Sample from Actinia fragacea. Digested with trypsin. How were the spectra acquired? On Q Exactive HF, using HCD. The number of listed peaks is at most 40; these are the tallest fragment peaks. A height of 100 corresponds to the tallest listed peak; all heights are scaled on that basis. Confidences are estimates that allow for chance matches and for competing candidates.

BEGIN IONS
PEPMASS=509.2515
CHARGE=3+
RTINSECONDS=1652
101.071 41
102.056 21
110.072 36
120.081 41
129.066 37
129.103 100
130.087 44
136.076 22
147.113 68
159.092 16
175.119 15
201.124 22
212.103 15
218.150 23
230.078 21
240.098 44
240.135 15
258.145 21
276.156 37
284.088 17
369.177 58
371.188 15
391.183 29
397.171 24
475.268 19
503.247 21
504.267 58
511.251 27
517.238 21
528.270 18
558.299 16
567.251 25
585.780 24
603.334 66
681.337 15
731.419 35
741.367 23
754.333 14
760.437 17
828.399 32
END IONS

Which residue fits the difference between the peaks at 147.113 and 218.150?
Spacing 71.037 -> alanine (A), residue mass 71.037.

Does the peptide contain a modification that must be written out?
No modification to report.

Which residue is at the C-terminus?
K (lysine).

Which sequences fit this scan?
QQVDNLSHEWAAK - 99%

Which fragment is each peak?
a1+ at 101.071 | imm(E) at 102.056 | imm(H) at 110.072 | y1-H2O+ at 129.103 | y1-NH3+ at 130.087 | y1+ at 147.113 | imm(W) at 159.092 | y2-NH3+ at 201.124 | y2+ at 218.150 | internal DN at 230.078 | b2-NH3+ at 240.098 | y6++ at 371.188 | y4+ at 475.268 | parent-H2O+++ at 503.247 | b9-H2O++ at 517.238 | y9++ at 528.270 | b5-H2O+ at 567.251 | y10++ at 585.780 | y6+ at 741.367 | y7+ at 828.399